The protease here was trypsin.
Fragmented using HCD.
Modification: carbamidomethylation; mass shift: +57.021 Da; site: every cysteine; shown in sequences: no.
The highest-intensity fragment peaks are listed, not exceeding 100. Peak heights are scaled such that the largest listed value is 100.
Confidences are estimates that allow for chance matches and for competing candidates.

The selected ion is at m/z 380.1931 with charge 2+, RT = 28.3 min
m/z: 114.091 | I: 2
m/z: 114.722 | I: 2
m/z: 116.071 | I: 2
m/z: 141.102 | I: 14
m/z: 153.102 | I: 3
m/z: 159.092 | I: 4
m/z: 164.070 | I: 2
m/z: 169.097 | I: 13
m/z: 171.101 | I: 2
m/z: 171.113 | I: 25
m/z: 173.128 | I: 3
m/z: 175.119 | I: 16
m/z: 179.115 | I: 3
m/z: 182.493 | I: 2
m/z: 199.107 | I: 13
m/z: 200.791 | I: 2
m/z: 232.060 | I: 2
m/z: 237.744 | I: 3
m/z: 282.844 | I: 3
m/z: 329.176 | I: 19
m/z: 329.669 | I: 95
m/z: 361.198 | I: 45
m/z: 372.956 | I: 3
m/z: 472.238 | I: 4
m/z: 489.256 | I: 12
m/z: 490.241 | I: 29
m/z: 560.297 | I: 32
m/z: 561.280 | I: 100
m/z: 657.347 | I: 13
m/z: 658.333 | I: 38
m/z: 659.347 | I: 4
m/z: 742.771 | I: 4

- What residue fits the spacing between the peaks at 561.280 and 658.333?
  Subtraction gives 97.053, which matches the residue mass of proline (P) (97.053).

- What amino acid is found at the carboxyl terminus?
  Arginine [R].

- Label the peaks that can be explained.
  {"175.119": "y1", "361.198": "y2", "490.241": "y3", "561.280": "y4", "658.333": "y5", "329.669": "y5++", "199.107": "b2", "171.113": "a2", "141.102": "internal PA-CO", "169.097": "internal PA", "159.092": "immonium W"}

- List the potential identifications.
  1. TPAQ(deam)WR - 99%